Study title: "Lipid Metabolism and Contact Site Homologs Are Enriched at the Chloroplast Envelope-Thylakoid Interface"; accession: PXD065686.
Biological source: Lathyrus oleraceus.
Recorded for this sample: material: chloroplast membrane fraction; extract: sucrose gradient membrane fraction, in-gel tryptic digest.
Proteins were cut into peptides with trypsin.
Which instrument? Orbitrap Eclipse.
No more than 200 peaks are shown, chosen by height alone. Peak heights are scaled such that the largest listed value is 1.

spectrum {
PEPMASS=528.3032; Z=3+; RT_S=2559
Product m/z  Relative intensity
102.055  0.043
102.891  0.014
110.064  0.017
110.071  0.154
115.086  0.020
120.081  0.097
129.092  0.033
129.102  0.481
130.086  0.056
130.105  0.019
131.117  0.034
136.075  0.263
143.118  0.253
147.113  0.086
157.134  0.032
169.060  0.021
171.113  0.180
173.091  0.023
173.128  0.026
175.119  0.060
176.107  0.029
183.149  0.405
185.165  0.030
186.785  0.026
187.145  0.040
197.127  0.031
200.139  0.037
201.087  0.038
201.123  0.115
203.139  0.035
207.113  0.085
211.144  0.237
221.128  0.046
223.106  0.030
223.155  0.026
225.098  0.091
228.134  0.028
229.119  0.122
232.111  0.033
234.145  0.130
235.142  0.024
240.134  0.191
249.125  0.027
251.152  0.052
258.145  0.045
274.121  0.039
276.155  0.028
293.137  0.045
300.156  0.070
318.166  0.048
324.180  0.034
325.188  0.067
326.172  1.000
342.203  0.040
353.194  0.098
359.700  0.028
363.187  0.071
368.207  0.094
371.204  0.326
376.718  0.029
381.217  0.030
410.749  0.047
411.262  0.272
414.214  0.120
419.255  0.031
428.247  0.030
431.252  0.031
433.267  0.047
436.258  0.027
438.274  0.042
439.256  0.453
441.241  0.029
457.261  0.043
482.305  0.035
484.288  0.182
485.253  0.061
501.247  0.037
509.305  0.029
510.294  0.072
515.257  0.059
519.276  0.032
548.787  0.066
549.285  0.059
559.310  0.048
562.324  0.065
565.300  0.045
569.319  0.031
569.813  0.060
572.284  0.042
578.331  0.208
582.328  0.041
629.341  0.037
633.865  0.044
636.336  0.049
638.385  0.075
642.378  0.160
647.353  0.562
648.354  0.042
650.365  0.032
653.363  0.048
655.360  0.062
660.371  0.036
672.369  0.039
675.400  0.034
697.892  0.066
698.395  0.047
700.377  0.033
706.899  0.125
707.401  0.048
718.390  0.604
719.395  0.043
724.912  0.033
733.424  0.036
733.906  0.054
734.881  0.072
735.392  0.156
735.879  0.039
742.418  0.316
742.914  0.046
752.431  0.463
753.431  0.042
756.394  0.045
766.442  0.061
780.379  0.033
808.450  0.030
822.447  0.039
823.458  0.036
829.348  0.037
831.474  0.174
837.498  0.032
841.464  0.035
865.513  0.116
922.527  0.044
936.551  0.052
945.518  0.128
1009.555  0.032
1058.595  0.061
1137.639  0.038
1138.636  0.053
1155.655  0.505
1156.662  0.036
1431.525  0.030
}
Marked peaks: 147.113 (y1); 234.145 (y2); 371.204 (y3); 484.288 (y4); 647.353 (y5); 324.180 (y5^2); 718.390 (y6); 359.700 (y6^2); 831.474 (y7); 945.518 (y8); 1058.595 (y9); 1155.655 (y10); 578.331 (y10^2); 642.378 (y11^2); 706.899 (y12^2); 742.418 (y13^2); 171.113 (b2); 300.156 (b3); 428.247 (b4); 638.385 (b6); 752.431 (b7); 376.718 (b7^2); 865.513 (b8); 936.551 (b9); 129.102 (y1-18); 130.086 (y1-17); 353.194 (y3-18); 629.341 (y5-18); 700.377 (y6-18); 1137.639 (y10-18); 1138.636 (y10-17); 569.813 (y10-17^2); 633.865 (y11-17^2); 697.892 (y12-18^2); 733.906 (y13-17^2); 368.207 (b7-17^2); 143.118 (a2); 173.091 (internal AE-28); 183.149 (internal PL-28); 200.139 (internal LN-28); 201.087 (internal AE); 211.144 (internal PL); 223.155 (internal IH-28); 225.098 (internal HS); 228.134 (internal LN); 240.134 (internal EK-18); 251.152 (internal IH); 258.145 (internal EK); 325.188 (internal PLN); 414.214 (internal YIH); 438.274 (internal PLNL); 485.253 (internal AYIH); 501.247 (internal YIHS); 672.369 (internal PLNLAY); 102.055 (imm(E)); 110.071 (imm(H)); 136.075 (imm(Y)); 130.105 (y1-18 isotope); 648.354 (y5 isotope); 698.395 (y12-18^2 isotope); 707.401 (y12^2 isotope); 719.395 (y6 isotope); 742.914 (y13^2 isotope); 753.431 (b7 isotope); 1156.662 (y10 isotope)
Assignment: VAEKPLNLAYIHSK
Confidence: firm
Modified residues: none | Matched intensity: 63% | Cleavages seen: 13 of 13 | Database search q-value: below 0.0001 | Protein match: Outer envelope pore protein 24, chloroplastic (OEP24, O49929) | Location: 79-92